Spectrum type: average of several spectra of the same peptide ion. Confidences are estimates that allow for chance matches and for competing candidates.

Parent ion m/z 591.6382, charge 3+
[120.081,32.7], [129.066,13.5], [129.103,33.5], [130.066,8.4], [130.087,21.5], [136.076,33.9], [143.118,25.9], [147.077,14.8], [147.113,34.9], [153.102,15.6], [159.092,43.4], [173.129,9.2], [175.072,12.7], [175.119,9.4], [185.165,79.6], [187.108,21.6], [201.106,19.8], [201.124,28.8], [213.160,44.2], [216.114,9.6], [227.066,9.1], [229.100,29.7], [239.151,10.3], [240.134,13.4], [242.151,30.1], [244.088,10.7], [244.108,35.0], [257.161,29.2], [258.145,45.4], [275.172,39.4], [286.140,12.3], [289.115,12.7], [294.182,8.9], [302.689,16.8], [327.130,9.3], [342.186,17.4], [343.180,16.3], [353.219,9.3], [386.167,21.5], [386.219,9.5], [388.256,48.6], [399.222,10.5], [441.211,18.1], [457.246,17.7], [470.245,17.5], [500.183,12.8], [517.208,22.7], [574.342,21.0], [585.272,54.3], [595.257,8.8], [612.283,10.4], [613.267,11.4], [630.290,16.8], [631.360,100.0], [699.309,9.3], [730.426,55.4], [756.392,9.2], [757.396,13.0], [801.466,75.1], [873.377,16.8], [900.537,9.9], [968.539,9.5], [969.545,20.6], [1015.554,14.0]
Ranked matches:
- SSNPMLQDVAVGWLQK, probability 99%
Mods: none | Molecular formula: C78H125N21O24S | Calculated monoisotopic mass: 1771.8927 Da | Matched intensity: 65% | Residues whose order the peaks leave open: none
Peak identities:
y1-H2O 129.103
y1-NH3 130.087
a2 147.077
y1 147.113
imm. W 159.092
b2 175.072
internal PM-CO 201.106
internal GW-CO 216.114
internal PM 229.100
internal LQ 242.151
internal QD 244.088
internal GW 244.108
y2-H2O 257.161
y2-NH3 258.145
y2 275.172
internal DVA 286.140
b3 289.115
internal PML 342.186
internal VGW 343.180
b4 386.167
y3 388.256
internal PMLQ 470.245
b5-NH3 500.183
b5 517.208
y4 574.342
internal PMLQD 585.272
b6-H2O 612.283
b6-NH3 613.267
b6 630.290
y5 631.360
y6 730.426
y7 801.466
b8 873.377
y8 900.537
y9 1015.554

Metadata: Sample: Escherichia coli. Fragmentation: HCD.